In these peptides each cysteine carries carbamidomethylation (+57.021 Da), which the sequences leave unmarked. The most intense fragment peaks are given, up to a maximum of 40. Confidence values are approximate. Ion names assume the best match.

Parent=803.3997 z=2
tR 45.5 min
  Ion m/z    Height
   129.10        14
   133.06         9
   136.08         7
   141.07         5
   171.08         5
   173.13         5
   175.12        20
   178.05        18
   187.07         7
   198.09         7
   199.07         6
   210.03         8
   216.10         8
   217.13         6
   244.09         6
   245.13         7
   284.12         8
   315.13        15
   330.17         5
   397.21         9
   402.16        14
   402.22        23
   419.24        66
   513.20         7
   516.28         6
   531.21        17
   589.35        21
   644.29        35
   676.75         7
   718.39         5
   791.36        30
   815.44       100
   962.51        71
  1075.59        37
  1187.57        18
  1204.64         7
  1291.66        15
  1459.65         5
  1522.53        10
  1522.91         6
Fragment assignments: 175.12 is y_1 +R | 419.24 is y_3 +PF | 589.35 is y_5 +GI | 718.39 is y_6 +E | 815.44 is y_7 +P | 962.51 is y_8 +F | 1075.59 is y_9 +I | 1204.64 is y_10 +E | 1291.66 is y_11 +S | 187.07 is b_2 +AD | 315.13 is b_3 +Q | 402.16 is b_4 +S | 531.21 is b_5 +E | 644.29 is b_6 +I | 791.36 is b_7 +F | 1187.57 is b_11 | 402.22 is y_3-17 | 513.20 is b_5-18 | 198.09 is int(QS-18) | 216.10 is int(QS) | 217.13 is int(FP-28) | 244.09 is int(DQ) | 245.13 is int(FP) | 284.12 is int(PEG) | 330.17 is int(SEI) | 397.21 is int(PEGI)
Putative IDs: {"ADQSEIFPEGIPFR": "very strong"}
Mods: none
Formula: C73H108N18O23
Calculated mass: 1604.7835 Da
Precursor mass error: +0.9 ppm
Bonds covered: 10 of 13
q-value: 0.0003
Protein match: Uncharacterized protein (DDB_G0288419, Q54IY9)
Protein positions: 217-230
Order not shown by the fragments: A1-D2, G10-I11, P12-F13

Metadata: The specimen is from Dictyostelium discoideum. Conditions of this sample: strain: AX3; genotype: wild type; treatment: immunoprecipitation with anti-O-Ser-fucose antibody; extract: anti-FOS immunoprecipitate. Protease used: trypsin. Measured on Q Exactive Plus (HCD).